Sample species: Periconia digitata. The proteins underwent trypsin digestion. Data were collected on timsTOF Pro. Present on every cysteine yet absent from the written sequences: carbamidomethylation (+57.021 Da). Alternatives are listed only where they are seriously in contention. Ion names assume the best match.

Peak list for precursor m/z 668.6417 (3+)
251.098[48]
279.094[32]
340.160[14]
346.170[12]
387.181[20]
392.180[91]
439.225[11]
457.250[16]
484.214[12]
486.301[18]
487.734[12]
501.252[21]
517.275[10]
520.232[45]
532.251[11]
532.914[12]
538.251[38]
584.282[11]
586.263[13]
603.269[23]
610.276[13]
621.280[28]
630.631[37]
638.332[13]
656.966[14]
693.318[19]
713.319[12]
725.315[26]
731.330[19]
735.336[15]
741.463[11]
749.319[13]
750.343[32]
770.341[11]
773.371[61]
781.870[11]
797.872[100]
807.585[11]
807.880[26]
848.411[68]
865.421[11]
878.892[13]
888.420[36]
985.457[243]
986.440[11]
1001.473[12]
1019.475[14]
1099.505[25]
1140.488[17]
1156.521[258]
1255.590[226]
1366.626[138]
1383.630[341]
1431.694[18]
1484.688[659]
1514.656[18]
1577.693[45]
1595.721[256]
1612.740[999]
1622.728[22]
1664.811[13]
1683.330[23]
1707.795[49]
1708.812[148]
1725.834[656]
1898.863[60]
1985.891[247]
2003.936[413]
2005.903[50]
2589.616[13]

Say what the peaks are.
y4+ 486.301; y7+ 773.371; y8+ 888.420; y9+ 985.457; y10+ 1099.505; y11+ 1156.521; y12+ 1255.590; y13+ 1383.630; y14+ 1484.688; y15+ 1612.740; y15+++ 538.251; y16+ 1725.834; b2+ 279.094; b3+ 392.180; b4+ 520.232; b5+ 621.280; b7+ 848.411; b9+ 1019.475; y13-NH3+ 1366.626; y15-NH3+ 1595.721; y15-H2O++ 797.872; y16-NH3+ 1708.812; b5-H2O+ 603.269; b6-H2O+ 731.330; b9-H2O+ 1001.473; a2+ 251.098

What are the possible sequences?
DYIQTQVGNPDGDDKPNK
ID confidence: 99%
Not ruled out: none in contention